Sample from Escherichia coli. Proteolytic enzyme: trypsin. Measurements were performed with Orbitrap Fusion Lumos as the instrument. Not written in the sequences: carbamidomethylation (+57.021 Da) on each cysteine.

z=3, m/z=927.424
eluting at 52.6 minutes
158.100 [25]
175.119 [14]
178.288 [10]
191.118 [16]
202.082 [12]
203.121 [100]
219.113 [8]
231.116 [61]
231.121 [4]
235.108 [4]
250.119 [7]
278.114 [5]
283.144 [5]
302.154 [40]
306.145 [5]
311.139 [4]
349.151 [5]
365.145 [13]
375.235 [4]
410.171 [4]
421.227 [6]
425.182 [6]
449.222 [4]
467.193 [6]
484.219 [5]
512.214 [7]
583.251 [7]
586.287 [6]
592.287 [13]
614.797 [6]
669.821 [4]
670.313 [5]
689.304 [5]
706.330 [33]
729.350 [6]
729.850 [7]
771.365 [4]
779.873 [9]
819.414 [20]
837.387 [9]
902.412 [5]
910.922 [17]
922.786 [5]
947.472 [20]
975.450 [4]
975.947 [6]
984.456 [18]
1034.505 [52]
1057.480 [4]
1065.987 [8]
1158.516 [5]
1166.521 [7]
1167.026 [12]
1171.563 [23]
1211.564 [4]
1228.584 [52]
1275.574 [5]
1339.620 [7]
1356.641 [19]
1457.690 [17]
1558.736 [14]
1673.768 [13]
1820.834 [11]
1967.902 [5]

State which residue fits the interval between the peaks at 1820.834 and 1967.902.
gap=147.068; residue=phenylalanine (F); residue mass=147.068

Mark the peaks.
175.119 [y1+], 375.235 [y3+], 592.287 [y5+], 706.330 [y6+], 819.414 [y7+], 947.472 [y8+], 1034.505 [y9+], 1171.563 [y10+], 586.287 [y10++], 1228.584 [y11+], 614.797 [y11++], 1356.641 [y12+], 1457.690 [y13+], 729.350 [y13++], 1558.736 [y14+], 779.873 [y14++], 1673.768 [y15+], 837.387 [y15++], 1820.834 [y16+], 910.922 [y16++], 1967.902 [y17+], 984.456 [y17++], 1065.987 [y18++], 1166.521 [y20++], 1275.574 [y22++], 231.116 [b2+], 302.154 [b3+], 449.222 [b4+], 689.304 [y6-NH3+], 1211.564 [y11-NH3+], 1339.620 [y12-NH3+], 669.821 [y12-H2O++], 670.313 [y12-NH3++], 771.365 [y14-NH3++], 902.412 [y16-NH3++], 975.450 [y17-H2O++], 975.947 [y17-NH3++], 1057.480 [y18-NH3++], 203.121 [a2+], 421.227 [a4+], 191.118 [internal AF-CO], 202.082 [internal SN], 219.113 [internal AF], 235.108 [internal FS], 250.119 [internal NY-CO], 278.114 [internal NY], 283.144 [internal YF-CO], 306.145 [internal AFS], 311.139 [internal YF], 349.151 [internal FSN], 365.145 [internal SNY], 410.171 [internal FFD], 425.182 [internal NYF], 512.214 [internal FSNY], 729.850 [y13++ iso1], 1167.026 [y20++ iso1]

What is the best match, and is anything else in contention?
1. MVAFSNYFFDTTQGHSQINGCTVR: very high

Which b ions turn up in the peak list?
b2, b3 and b4.

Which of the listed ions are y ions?
y1, y3, y5, y6, y7, y8, y9, y10, y11, y12, y13, y14, y15, y16, y17, y18, y20 and y22.